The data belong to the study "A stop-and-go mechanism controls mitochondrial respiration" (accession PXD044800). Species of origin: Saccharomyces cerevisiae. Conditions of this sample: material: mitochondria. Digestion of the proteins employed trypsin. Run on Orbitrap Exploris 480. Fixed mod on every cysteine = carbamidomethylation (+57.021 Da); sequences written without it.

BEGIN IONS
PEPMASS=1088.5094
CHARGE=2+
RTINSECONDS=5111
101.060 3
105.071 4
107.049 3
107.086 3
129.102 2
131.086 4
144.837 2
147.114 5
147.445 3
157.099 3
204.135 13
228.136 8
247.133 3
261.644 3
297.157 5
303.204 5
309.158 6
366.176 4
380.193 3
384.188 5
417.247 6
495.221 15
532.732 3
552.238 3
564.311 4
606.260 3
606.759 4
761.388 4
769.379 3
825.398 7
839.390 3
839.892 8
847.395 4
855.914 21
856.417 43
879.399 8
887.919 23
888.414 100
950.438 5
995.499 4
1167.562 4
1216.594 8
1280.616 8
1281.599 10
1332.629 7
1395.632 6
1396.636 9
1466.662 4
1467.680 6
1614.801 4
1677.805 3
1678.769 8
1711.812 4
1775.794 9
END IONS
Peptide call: INSSPPNAN[Deamidated]GGGGGGLGGM[Oxidation]FNVGK - 60%; alternatively other - 40%
Explained peaks:
129.102	y1-H2O
147.114	y1
204.135	y2
228.136	b2
297.157	b3-H2O
303.204	y3
309.158	internal-PPN
380.193	internal-PPNA
384.188	b4-H2O
417.247	y4
495.221	internal-PPNAN[Deamidated]
564.311	y5
825.398	y8
839.390	y19²⁺
855.914	y20-CH4SO²⁺
879.399	b9-NH3
887.919	y20²⁺
995.499	y10
1280.616	y15
1395.632	y16
1396.636	y16+i
1466.662	y17